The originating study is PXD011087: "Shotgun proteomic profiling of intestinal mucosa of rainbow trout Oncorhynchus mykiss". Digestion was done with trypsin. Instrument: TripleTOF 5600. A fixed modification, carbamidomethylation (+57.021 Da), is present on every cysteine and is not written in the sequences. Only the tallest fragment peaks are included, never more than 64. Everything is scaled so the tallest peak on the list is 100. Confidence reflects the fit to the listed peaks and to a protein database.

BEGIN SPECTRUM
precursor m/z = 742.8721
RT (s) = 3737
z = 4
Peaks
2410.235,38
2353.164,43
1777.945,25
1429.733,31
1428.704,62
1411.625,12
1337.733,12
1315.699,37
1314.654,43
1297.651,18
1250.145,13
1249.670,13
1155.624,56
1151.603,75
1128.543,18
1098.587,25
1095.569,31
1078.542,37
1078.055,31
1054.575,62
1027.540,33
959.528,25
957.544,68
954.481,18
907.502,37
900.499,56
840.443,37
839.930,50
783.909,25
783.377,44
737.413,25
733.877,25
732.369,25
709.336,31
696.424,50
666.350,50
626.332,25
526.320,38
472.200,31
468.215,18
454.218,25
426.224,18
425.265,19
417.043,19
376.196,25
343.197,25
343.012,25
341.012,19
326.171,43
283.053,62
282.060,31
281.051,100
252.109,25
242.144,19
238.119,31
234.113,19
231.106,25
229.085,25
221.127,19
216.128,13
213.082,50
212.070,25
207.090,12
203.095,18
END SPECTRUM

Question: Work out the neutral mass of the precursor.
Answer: (m/z − 1.00728) × 4 = 2967.459 Da.

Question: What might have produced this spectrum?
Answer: ETLQSGPTTFEVIHNYGHGGFGLTIHR
Confidence in the match: 0.99

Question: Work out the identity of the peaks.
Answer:
int GHG 252.11
b3-H2O 326.17
int TLQ 343.20
y3 425.27
y4 526.32
y6 696.42
b20(3+) 709.34
y14(2+) 783.38
y15(2+) 839.93
y8 900.50
y9 957.54
y18(2+) 1027.54
y19(2+) 1078.06
b21-NH3(2+) 1128.54
y11 1151.60
y12-NH3 1297.65
y12 1314.65
y13 1428.70
y16 1777.95
y21 2353.16
y22 2410.24

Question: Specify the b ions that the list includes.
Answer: b20.

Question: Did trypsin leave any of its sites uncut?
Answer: The peptide contains none.

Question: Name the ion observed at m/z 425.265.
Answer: m/z 425.265 is assigned as y3, that is, the last 3 residues (IHR), charge 1+.

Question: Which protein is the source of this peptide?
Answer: D-amino-acid oxidase (LOC110536118, A0A8C7NP70), residues 310 to 336.